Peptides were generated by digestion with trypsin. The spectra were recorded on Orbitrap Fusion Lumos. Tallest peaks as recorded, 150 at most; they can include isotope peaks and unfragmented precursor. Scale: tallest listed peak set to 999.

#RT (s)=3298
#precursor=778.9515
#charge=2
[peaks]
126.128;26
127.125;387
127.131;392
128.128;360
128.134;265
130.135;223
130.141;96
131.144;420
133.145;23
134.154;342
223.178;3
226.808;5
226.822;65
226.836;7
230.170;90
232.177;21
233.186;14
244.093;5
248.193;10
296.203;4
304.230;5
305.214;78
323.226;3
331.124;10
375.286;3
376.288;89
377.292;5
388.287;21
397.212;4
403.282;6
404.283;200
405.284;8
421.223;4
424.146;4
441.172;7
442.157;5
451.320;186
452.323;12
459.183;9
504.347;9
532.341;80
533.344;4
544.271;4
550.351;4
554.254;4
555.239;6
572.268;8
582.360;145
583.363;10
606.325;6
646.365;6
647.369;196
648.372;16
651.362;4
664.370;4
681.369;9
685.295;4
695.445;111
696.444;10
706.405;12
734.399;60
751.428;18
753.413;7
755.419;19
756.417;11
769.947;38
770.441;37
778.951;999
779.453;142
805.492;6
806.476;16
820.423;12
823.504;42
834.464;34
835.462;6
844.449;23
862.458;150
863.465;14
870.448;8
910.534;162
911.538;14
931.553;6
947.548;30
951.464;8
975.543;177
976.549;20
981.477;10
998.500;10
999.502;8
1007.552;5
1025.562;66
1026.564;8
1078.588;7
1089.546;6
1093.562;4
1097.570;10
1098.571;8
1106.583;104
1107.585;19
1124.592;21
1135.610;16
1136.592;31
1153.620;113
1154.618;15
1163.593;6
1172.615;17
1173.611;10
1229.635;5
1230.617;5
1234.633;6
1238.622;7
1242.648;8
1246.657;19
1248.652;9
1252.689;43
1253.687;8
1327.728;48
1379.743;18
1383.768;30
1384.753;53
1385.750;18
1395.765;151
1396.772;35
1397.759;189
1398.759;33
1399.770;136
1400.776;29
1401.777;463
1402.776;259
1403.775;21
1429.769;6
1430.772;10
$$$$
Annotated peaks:
451.320  y1 +K[+304.2071]
582.360  y2 +M
695.445  y3 +L
823.504  y4 +Q
910.534  y5 +S
1025.562  y6 +D
1153.620  y7 +Q
404.283  b1 +[+304.2071]-V
532.341  b2 +Q
647.369  b3 +D
734.399  b4 +S
862.458  b5 +Q
975.543  b6 +L
1106.583  b7 +M
805.492  y4-H2O
806.476  y4-NH3
1007.552  y6-H2O
1135.610  y7-H2O
1136.592  y7-NH3
844.449  b5-H2O
376.288  a1
504.347  a2
706.405  a4
834.464  a5
947.548  a6
1078.588  a7
769.947  prec-H2O++
778.951  prec++
244.093  int QD
331.124  int QDS
459.183  int QDSQ
305.214  cleaved tag
126.128  reporter ion
127.125  reporter ion
127.131  reporter ion
128.128  reporter ion
128.134  reporter ion
130.135  reporter ion
130.141  reporter ion
131.144  reporter ion
133.145  reporter ion
134.154  reporter ion
377.292  a1 13C
405.284  b1 13C
452.323  y1 13C
533.344  b2 13C
583.363  y2 13C
648.372  b3 13C
696.444  y3 13C
770.441  prec-H2O++ 13C
779.453  prec++ 13C
835.462  a5 13C
863.465  b5 13C
911.538  y5 13C
976.549  b6 13C
1026.564  y6 13C
1107.585  b7 13C
1154.618  y7 13C
What it could be: {"[+304.2071]-VQDSQLMK[+304.2071]": "confident"}
PTMs: a TMTpro tag on the N-terminus and a TMTpro tag on K8 | Theoretical neutral mass: 1555.8889 Da | Explained intensity: 74% | Neutral mass: 1555.888 Da